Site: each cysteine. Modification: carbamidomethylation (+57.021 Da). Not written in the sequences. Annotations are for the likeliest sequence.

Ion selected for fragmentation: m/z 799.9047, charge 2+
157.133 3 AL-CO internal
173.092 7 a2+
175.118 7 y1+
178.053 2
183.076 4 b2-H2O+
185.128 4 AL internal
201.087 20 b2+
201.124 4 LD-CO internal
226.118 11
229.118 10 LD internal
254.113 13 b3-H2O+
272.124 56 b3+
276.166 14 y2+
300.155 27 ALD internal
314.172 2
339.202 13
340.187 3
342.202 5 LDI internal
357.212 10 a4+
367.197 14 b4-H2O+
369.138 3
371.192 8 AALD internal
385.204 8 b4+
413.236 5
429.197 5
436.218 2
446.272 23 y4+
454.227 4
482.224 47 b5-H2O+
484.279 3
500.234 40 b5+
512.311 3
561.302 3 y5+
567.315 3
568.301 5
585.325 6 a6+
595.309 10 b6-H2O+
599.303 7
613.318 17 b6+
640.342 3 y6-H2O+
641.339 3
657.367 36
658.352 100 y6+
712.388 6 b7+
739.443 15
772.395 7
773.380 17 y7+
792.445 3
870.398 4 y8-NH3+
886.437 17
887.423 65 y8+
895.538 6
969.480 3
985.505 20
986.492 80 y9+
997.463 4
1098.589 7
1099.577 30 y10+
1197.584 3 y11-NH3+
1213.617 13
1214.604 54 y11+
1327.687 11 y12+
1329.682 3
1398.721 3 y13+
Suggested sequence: EAALDIVNDPN(+0.98)GITR
Confidence in the match: firm
Chemical formula: C67H111N19O26
Theoretical neutral mass: 1597.7948 Da
Precursor error: +0.1 ppm
Backbone bonds with an ion: 12 of 14
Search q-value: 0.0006
Source protein: C-phycocyanin beta subunit (cpcB, Q54714)
Organism: Synechocystis sp.
Neutral mass: 1597.795 Da
Residues whose order the peaks leave open: E1-A2, G12-I13

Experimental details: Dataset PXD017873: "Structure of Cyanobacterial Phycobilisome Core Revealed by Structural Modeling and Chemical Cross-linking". Sample from Synechocystis sp. PCC 6803 substr. GT-S. The sample: treatment: BS3 chemical cross-linking. Proteins were cut into peptides with trypsin. The spectra were recorded on Q Exactive HF.